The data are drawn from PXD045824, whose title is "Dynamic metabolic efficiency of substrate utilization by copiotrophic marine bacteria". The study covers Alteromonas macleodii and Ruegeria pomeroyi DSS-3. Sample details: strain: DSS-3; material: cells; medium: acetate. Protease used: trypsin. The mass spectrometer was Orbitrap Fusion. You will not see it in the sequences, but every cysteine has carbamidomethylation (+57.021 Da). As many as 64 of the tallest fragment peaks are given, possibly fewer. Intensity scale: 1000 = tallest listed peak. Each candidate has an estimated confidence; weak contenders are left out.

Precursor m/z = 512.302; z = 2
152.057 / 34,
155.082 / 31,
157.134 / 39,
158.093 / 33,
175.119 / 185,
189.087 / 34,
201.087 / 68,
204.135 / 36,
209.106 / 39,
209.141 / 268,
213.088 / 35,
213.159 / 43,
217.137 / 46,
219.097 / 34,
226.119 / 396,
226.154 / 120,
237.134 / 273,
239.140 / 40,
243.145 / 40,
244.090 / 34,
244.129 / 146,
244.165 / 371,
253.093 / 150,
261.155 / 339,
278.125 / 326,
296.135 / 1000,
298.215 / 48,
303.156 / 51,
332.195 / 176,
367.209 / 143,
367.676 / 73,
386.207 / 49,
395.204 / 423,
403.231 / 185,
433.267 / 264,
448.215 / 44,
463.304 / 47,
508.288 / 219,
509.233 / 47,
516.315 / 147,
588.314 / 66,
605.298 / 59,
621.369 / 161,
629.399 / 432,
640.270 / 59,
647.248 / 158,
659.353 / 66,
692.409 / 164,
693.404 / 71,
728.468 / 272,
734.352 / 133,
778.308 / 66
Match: SAHVILAANK (99%)
Cleavages seen: 7 of 9
Protein match: GTPase Der (der, Q5LR04)
Protein positions: 111-120
Protein's organism: Ruegeria pomeroyi
Precursor neutral mass: 1022.589 Da
Order taken from the database: S1-A2, N9-K10
Marked peaks: HV-CO internal 209.141; VI internal 213.159; HV internal 237.134; y2-H2O 243.145; y2-NH3 244.129; y2 261.155; b3-H2O 278.125; b3 296.135; ILA internal 298.215; y3 332.195; a4 367.209; y4-NH3 386.207; b4 395.204; y4 403.231; y8²⁺ 433.267; HVIL internal 463.304; b5 508.288; y5 516.315; b6 621.369; y6 629.399; b7 692.409; y7 728.468